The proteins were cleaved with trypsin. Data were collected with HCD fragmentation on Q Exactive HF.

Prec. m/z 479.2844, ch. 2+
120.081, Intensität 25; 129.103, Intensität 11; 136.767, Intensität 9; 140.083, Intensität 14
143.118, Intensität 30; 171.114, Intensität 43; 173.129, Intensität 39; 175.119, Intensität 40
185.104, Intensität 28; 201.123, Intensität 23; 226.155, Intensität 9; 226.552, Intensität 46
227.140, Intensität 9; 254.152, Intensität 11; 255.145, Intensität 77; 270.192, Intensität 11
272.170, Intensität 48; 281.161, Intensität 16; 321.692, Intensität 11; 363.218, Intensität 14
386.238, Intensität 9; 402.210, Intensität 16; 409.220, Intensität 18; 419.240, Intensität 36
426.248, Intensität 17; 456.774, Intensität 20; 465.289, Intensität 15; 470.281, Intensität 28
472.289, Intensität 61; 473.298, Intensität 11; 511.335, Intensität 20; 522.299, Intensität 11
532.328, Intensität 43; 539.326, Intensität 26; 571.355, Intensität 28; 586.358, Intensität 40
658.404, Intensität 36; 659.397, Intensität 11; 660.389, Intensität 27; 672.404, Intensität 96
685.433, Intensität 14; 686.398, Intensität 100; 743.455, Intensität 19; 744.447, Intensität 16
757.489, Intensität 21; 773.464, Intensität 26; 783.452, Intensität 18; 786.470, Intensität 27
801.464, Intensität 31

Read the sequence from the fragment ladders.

Since the precursor at m/z 479.2844 has charge 2+, its neutral mass is 956.554 Da.

Here is the y series, read from the C-terminus and starting from water plus a proton (19.018):
y1 175.119: +156.101 = R
y2 272.170: +97.051 = P
y3 419.240: +147.070 = F
y4 532.328: +113.088 = L/I
y5 660.389: +128.061 = Q
y6 773.464: +113.075 = L/I
From the final y ion to the whole peptide (MH+): 184.10 = a gap that may be P + S (this step gives no order)

Beginning at a proton (1.007), read the b ions from the N-terminus:
b? 185.104: +184.097 = a gap that may be P + S (this step gives no order)
b? 426.248: +241.144 = a gap that may be L/I + Q (this step gives no order)
b? 539.326: +113.078 = L/I
b? 686.398: +147.072 = F
b? 783.452: +97.054 = P
Step from the last b ion to MH+ less water: 156.10 = R

Together the steps give {184.097}LQLFPR, with each open stretch written as its mass. Mass does not tell L from I, so L stands for either.

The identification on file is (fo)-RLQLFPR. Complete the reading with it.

184.097 Da is (fo)-R, whose residues add up to 184.096.
The peptide's calculated mass is 956.556 Da.

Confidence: 90%
Fragment ions: y1+ = 175.119; y2+ = 272.170; y3+ = 419.240; y4+ = 532.328; y5+ = 660.389; y6+ = 773.464; b1+ = 185.104; b3+ = 426.248; b4+ = 539.326; b5+ = 686.398; b6+ = 783.452; y2-NH3+ = 255.145; y3-NH3+ = 402.210; b2-NH3+ = 281.161; b3-NH3+ = 409.220; b4-NH3+ = 522.299; a2+ = 270.192; a4+ = 511.335; a5+ = 658.404; precursor-H2O++ = 470.281; Imm-F = 120.081